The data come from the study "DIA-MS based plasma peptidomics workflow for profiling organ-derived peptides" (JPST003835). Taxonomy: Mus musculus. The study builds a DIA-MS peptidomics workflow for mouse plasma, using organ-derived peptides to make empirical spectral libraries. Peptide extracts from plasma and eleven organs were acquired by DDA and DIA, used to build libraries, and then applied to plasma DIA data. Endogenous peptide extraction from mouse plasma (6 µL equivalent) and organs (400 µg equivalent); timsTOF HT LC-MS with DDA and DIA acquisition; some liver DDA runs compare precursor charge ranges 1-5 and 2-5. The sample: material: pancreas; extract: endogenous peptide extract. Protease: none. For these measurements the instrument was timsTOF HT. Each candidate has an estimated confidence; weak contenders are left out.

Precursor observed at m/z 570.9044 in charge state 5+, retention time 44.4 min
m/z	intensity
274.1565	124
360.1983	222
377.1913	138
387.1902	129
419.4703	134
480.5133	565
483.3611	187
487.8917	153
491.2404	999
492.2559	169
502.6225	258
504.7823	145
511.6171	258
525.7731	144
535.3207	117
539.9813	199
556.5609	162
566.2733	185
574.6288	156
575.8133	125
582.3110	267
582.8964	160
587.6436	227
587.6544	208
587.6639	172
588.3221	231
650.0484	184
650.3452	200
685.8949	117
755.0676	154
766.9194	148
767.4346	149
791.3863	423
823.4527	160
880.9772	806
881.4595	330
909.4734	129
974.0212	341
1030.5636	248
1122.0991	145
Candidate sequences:
#1 PRKPSVFTRVSNYIDWINSVMARN (prob. 90%)
Calculated mass: 2849.4759 Da; Bond coverage: 8 of 23; Stretches of unproven order: P1-R9, V10-Y13, N18-V20, A22-N24
Fragment assignments: 360.1983 -> y3; 387.1902 -> y7-H2O++; 491.2404 -> y4; 511.6171 -> b13+++; 535.3207 -> b9++; 587.6544 -> b15+++; 766.9194 -> b13++; 791.3863 -> y7; 823.4527 -> b14++; 880.9772 -> b15++; 974.0212 -> b16++; 1030.5636 -> b17++; 1122.0991 -> b19-H2O++